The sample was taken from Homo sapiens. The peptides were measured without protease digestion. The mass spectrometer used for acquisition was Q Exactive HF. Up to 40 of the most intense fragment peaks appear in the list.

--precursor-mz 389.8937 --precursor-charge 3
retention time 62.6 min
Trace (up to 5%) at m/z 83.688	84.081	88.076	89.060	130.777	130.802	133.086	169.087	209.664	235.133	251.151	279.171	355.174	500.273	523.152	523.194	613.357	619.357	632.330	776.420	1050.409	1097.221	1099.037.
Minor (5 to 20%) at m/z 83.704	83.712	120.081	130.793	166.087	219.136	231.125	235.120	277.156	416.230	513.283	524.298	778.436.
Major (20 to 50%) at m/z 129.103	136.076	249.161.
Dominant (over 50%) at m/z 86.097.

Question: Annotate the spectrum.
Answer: 166.087 is y1, 279.171 is y2, 416.230 is y3, 513.283 is y4, 778.436 is y6, 277.156 is b2, 249.161 is a2, 235.120 is HP internal, 251.151 is HL internal, 500.273 is KHPH internal, 84.081 is Imm-K-NH3, 86.097 is Imm-L/I, 120.081 is Imm-F, 136.076 is Imm-Y

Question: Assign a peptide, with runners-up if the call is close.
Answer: IYIKHPHLF (confident)